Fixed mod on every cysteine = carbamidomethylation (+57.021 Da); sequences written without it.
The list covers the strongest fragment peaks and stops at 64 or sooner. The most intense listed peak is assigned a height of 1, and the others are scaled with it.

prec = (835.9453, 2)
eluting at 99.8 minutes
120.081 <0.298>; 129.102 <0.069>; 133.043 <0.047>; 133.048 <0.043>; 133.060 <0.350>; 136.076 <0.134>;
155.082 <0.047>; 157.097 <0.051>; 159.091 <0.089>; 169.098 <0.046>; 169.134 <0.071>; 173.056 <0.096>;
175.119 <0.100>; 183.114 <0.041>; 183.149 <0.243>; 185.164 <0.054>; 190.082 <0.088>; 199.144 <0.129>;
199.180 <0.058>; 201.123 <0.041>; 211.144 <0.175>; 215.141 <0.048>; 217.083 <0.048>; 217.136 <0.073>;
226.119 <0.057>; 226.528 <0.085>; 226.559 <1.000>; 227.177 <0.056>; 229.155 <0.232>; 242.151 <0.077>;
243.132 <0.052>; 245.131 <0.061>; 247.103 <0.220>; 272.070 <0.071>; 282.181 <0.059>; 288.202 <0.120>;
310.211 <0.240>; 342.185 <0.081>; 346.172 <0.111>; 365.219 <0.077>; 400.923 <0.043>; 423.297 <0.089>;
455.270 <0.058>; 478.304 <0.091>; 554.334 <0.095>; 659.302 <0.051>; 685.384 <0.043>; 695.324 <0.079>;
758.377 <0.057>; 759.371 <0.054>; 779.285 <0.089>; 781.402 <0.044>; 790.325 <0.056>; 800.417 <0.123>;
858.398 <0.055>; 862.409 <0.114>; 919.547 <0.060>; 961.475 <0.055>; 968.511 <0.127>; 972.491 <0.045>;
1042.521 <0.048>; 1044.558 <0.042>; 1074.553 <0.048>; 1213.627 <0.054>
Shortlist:
  IMPIVIFDDPAIVGGN (confidence 50%)
  IMPIVIFDDPALVGGN (confidence 50%)
These differ only by I and L, which have the same mass.
Matched peaks (first sequence):
120.081 imm(F)
133.060 y(1)
173.056 y(2)-NH3
190.082 y(2)
217.136 a(2)
245.131 b(2)
247.103 y(3)
282.181 PAI internal
310.211 PIV internal
342.185 b(3)
346.172 y(4)
423.297 PIVI internal
455.270 b(4)
554.334 b(5)

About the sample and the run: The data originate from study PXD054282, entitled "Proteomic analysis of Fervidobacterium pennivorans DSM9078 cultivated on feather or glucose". Species: Fervidobacterium pennivorans DSM 9078. Conditions of this sample: strain: DSM 9078; genome: CP003260. Digest: trypsin. Run on Orbitrap Exploris 480.